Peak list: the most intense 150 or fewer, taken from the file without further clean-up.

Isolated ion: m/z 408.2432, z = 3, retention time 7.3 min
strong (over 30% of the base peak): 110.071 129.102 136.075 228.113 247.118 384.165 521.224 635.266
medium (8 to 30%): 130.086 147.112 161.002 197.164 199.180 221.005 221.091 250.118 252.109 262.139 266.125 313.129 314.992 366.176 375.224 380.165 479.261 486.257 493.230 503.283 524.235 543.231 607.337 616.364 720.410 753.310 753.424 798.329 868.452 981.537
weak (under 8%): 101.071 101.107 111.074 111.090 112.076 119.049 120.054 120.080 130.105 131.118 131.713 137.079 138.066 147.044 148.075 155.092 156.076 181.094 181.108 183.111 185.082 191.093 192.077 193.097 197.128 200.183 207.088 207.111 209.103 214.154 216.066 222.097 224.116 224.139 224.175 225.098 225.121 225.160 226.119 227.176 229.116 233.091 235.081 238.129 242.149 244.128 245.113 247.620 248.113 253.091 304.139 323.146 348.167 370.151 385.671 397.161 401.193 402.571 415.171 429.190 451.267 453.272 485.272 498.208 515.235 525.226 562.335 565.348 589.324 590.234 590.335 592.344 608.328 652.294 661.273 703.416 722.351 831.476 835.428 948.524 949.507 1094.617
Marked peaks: y1 +K at 147.112; y2 +D at 262.139; y3 +L at 375.224; y4 +Q at 503.283; y5 +L at 616.364; y6 +H at 753.424; y7 +D at 868.452; y8 +L at 981.537; y9 +L at 1094.617; y1-H2O at 129.102; y1-NH3 at 130.086; y2-H2O at 244.128; y2-NH3 at 245.113; y4-H2O at 485.272; y4-NH3 at 486.257; b2-H2O at 224.175; b2-NH3 at 225.160; b4-NH3 at 453.272; b5-NH3 at 590.335; b6-NH3 at 703.416; b7-NH3 at 831.476; a1 at 101.107; precursor-NH3+++ at 402.571; int LDH at 366.176; int LLDH at 479.261; Imm-Q at 101.071; Imm-H at 110.071; Imm-H M+1 at 111.074; y1-H2O M+1 at 130.105
Interpretation: KLLDHLQLDK (confidence 0.99)
Formula: C55H95N15O16
Theoretical neutral mass: 1221.7081 Da
Precursor mass error: -0.3 ppm
Share of listed intensity explained: 31%
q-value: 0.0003
Order not shown by the fragments: none

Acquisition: Enzyme: trypsin. Measured on Orbitrap Fusion Lumos.